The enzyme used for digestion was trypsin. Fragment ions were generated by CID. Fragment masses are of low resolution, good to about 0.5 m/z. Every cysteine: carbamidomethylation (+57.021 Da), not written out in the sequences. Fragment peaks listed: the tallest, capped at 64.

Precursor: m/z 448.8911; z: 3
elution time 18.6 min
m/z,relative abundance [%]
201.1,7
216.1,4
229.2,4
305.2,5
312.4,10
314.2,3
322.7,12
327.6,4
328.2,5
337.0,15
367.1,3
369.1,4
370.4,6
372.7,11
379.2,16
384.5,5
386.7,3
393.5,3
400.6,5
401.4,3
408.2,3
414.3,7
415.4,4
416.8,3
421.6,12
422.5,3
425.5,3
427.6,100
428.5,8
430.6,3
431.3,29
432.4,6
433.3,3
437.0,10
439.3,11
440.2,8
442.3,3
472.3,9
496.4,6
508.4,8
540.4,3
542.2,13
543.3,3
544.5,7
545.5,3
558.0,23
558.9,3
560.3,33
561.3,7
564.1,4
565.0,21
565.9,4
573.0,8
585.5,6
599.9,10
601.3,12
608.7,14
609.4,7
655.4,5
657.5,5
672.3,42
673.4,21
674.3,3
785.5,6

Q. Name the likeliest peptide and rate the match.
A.
1. SLRDEALEM(ox)HK [confident, 99%]

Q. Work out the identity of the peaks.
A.
- b2, 201.1
- b6^2 or y5^2, 337.0
- y6^2, 372.7
- y3, 431.3
- y3 M+1, 432.4
- b4, 472.3
- y4-H2O, 542.2
- y4, 560.3
- y4 M+1, 561.3
- y9^2, 573.0
- b10^2, 599.9
- b5, 601.3
- b6, 672.3
- b7, 785.5

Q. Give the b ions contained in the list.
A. b2, b4, b5, b6, b7 and b10.

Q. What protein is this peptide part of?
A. NADP-dependent malic enzyme, malate dehydrogenase (maeB, A0A0H3K8Z1), residues 2 to 12.